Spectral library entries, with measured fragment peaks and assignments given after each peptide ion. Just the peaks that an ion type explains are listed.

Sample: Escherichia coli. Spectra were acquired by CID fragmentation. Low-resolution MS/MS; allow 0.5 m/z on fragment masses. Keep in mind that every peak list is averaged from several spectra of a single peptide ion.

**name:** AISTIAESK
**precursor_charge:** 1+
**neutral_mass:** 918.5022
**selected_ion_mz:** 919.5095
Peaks
mz:355.20 ab:19 (b4-18)
mz:363.20 ab:12 (y3)
mz:373.20 ab:9 (b4)
mz:434.30 ab:58 (y4)
mz:468.20 ab:21 (b5-18)
mz:539.30 ab:13 (b6-18)
mz:547.30 ab:21 (y5)
mz:557.30 ab:9 (b6)
mz:648.40 ab:25 (y6)
mz:649.50 ab:8 (y6 iso1)
mz:668.30 ab:26 (b7-18)
mz:686.30 ab:15 (b7)
mz:735.40 ab:63 (y7)
mz:736.30 ab:16 (y7 iso1)
mz:755.40 ab:17 (b8-18)
mz:901.40 ab:100 (prec-18)
Confidence: 0.99

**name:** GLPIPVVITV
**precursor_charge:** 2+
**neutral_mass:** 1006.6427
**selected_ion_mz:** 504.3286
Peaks
mz:219.20 ab:13 (y2)
mz:268.30 ab:5 (b3)
mz:314.30 ab:2 (y3-18)
mz:332.30 ab:25 (y3)
mz:353.40 ab:7 (a4)
mz:381.30 ab:40 (b4)
mz:431.30 ab:7 (y4)
mz:577.30 ab:12 (b6)
mz:627.40 ab:100 (y6)
mz:628.40 ab:15 (y6 iso1)
mz:676.50 ab:74 (b7)
mz:677.40 ab:6 (b7 iso1)
mz:789.50 ab:31 (b8)
mz:790.50 ab:5 (b8 iso1)
mz:837.60 ab:10 (y8)
mz:838.40 ab:2 (y8 iso1)
mz:890.70 ab:10 (b9)
Confidence: 0.99

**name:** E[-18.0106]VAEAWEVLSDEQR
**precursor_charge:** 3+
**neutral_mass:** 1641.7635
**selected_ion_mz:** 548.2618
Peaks
mz:175.20 ab:11 (y1)
mz:282.20 ab:13 (b3)
mz:303.20 ab:71 (y2)
mz:411.30 ab:28 (b4)
mz:432.20 ab:74 (y3)
mz:482.30 ab:22 (b5)
mz:488.30 ab:11 (y8^2+)
mz:581.40 ab:24 (y9^2+)
mz:607.90 ab:78 (y10-18^2+)
mz:617.00 ab:100 (y10^2+)
mz:634.20 ab:67 (y5)
mz:668.30 ab:15 (b6)
mz:681.50 ab:36 (y11^2+)
mz:747.40 ab:24 (y6)
mz:797.40 ab:9 (b7)
mz:896.50 ab:19 (b8)
mz:1009.60 ab:9 (b9)
Confidence: 0.99